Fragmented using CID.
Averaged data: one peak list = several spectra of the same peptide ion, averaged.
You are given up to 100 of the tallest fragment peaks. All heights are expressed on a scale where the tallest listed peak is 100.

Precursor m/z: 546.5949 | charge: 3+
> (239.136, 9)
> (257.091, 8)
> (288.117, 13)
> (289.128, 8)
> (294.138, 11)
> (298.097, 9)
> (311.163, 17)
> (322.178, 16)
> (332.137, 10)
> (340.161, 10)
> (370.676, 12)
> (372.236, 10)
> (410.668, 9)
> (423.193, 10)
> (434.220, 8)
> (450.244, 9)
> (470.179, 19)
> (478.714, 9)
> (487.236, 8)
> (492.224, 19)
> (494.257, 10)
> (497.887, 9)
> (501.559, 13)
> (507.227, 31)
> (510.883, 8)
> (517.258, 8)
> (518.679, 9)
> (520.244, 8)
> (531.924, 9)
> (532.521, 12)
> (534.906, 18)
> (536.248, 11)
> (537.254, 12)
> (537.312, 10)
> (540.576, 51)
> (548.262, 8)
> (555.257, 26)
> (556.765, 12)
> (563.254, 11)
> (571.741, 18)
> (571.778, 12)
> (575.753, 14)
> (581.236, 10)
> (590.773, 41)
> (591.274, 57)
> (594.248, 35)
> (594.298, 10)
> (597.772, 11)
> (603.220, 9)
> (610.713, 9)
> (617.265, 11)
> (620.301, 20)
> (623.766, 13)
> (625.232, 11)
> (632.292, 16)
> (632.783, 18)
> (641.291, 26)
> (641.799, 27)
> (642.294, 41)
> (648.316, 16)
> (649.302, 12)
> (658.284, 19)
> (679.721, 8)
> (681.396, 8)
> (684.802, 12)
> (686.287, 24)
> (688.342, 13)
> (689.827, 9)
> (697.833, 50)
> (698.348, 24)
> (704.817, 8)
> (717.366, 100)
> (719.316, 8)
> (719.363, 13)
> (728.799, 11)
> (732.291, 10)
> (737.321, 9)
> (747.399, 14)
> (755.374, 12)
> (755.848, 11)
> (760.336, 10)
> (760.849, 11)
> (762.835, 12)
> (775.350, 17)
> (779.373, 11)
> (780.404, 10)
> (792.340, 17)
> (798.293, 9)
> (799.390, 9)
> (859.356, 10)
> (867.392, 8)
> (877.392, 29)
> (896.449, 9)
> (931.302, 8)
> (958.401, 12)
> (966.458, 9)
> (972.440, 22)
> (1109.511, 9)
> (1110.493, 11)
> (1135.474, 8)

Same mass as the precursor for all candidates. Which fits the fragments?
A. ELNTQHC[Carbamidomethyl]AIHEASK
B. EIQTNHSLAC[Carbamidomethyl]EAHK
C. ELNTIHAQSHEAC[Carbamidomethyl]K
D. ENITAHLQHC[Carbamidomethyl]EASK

Answer: D

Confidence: high, 99%
Explained peaks: y10^2 13C = 591.274 | precursor-H2O^3 = 540.576 | y12^2 = 697.833 | y10^2 = 590.773 | y11^2 13C2 = 642.294 | y5 = 594.248 | y11^2 13C = 641.799 | y11^2 = 641.291 | y9^2 = 555.257 | y8 = 972.440 | b11-H2O^2 = 658.284 | y11-NH3^2 = 632.783 | int AHL = 322.178 | b6-H2O = 648.316 | y11-H2O^2 = 632.292 | int EAS = 288.117 | b6-NH3 = 649.302 | b7 = 779.373 | y7 = 859.356 | b13-H2O^2 = 737.321 | y9 = 1109.511 | int AHLQ = 450.244 | y4 = 434.220